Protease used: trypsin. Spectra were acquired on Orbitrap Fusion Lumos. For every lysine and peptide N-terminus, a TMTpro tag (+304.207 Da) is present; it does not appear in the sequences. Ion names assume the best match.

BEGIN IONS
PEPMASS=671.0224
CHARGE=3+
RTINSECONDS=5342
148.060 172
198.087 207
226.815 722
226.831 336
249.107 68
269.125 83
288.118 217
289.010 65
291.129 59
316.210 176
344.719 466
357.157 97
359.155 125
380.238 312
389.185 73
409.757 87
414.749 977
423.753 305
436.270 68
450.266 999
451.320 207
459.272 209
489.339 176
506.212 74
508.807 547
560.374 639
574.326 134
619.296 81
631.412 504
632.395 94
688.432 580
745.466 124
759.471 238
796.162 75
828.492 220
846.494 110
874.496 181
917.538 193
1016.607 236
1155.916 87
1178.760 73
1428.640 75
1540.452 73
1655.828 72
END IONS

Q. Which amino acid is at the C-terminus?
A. Glutamate, E.

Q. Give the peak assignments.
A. y1 = 148.060, y2 = 249.107, y3-H2O = 288.118, y4-H2O = 359.155, internal-SAVM = 389.185, b2 = 489.339, b3 = 560.374, b4 = 631.412, b5 = 688.432, b6 = 759.471, b7-H2O = 828.492, b7 = 846.494, b8 = 917.538, b9 = 1016.607

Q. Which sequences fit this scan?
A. AIAAGASAVMVGSMLAGTE
Reliability: 99%

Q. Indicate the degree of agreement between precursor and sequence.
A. m/z (calc) = 671.0223; error = +0.2 ppm.

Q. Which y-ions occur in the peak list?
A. y1 and y2.

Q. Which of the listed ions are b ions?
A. b2, b3, b4, b5, b6, b7, b8 and b9.